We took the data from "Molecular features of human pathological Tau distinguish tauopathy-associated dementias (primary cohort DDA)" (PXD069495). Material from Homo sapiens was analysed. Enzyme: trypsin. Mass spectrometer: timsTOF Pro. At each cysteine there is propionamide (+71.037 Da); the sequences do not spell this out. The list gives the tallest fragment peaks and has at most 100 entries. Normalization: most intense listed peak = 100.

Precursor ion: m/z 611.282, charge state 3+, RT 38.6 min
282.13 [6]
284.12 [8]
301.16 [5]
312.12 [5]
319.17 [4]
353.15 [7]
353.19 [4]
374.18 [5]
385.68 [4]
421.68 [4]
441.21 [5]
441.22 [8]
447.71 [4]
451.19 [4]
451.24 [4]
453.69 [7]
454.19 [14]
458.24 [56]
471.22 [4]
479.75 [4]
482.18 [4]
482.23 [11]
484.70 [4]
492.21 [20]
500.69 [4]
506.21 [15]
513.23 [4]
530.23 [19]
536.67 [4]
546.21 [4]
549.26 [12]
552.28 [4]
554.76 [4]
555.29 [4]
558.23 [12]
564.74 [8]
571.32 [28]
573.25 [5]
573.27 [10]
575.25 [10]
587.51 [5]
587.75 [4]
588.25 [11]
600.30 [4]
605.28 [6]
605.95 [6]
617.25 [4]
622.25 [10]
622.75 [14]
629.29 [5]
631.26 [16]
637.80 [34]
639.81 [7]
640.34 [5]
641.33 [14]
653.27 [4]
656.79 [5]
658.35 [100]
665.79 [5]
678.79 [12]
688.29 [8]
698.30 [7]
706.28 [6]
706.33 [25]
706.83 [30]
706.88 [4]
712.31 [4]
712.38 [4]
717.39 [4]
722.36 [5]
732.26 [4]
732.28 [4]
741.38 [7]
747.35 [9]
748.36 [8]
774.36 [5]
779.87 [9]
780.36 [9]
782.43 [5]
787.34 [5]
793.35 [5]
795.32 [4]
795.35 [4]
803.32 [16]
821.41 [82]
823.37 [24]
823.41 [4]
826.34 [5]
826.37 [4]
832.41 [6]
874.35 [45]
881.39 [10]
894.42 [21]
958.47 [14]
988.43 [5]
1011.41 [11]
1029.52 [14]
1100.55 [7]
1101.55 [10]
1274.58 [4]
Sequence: DASFHCAAHYSLPEGR
Estimated confidence: secure, 99%
Close rivals: -
Molecular formula: C79H114N24O25S
Calculated monoisotopic mass: 1830.8108 Da
Bond coverage: 11 of 15
Protein: Basal cell adhesion molecule (BCAM, P50895)
Location: 232-247
Taxon: Homo sapiens
Residues the ladder does not order: D1-A2, P13-R16
What each peak is:
441.21 → y4-NH3
458.24 → y4
471.22 → y8-NH3(2+)
479.75 → y8(2+)
506.21 → b9(2+)
530.23 → a5
546.21 → int(SFHC)
549.26 → y14(3+)
558.23 → b5
571.32 → y5
605.28 → precursor-H2O(3+)
622.25 → b11-H2O(2+)
622.75 → b11-H2O(2+)+i
629.29 → y11-NH3(2+)
631.26 → b11(2+)
637.80 → y11(2+)
640.34 → y6-H2O
641.33 → y6-NH3
658.35 → y6
678.79 → b12-H2O(2+)
706.33 → y12(2+)
706.83 → y12(2+)+i
732.28 → b6
779.87 → y13(2+)
803.32 → b7
821.41 → y7
823.37 → y14(2+)
874.35 → b8
958.47 → y8
1011.41 → b9
1029.52 → y9
1100.55 → y10
1101.55 → y10+i
1274.58 → y11